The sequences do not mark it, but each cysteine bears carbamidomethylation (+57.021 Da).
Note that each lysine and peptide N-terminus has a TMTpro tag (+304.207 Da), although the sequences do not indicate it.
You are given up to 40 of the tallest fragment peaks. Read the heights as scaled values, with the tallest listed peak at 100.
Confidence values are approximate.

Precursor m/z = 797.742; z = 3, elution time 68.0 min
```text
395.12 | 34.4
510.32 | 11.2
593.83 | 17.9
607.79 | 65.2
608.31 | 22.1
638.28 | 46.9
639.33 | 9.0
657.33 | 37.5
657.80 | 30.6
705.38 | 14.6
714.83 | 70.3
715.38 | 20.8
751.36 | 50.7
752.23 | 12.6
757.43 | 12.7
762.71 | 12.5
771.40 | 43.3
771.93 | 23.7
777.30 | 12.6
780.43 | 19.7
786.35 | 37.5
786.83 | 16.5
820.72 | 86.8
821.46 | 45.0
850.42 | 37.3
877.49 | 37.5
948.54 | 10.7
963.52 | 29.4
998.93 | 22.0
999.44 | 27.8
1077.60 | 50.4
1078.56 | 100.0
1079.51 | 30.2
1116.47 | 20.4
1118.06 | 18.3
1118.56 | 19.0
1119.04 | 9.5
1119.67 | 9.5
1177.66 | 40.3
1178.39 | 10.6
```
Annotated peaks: 395.12 = y3, 510.32 = y4, 638.28 = y6, 751.36 = y7, 850.42 = y8, 963.52 = y9, 1078.56 = y10, 1177.66 = y11, 786.35 = y15^2, 705.38 = b4, 948.54 = b7, 1077.60 = b8, 607.79 = b9^2, 657.33 = b10^2, 714.83 = b11^2, 771.40 = b12^2, 820.72 = b13^2, 999.44 = b17^2, 877.49 = b6 or b14^2, 639.33 = y6 M+1, 752.23 = y7 M+1, 1079.51 = y10 M+1
Rank 1: VETADGAEHVDLVIGADGYR
Confidence: high
PTMs: only the fixed ones
Molecular formula: C97[13C]7H164N26[15N]2O36
Intensity explained: 72%
Cleavages seen: 12 of 19
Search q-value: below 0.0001
From protein: Salicylate hydroxylase (KY5_6593c, A0A291QIS9)
Protein positions: 140-159
Species: Streptomyces formicae
Measured neutral mass: 2390.204 Da

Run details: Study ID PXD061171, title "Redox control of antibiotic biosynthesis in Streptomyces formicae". Sample from Streptomyces formicae. Experimental condition: material: whole-cell biomass; medium: SFM agar; time: 5 days growth. Digestion protease: trypsin. Data were collected with CID fragmentation on Orbitrap Eclipse. Fragment tolerance: 0.5 m/z.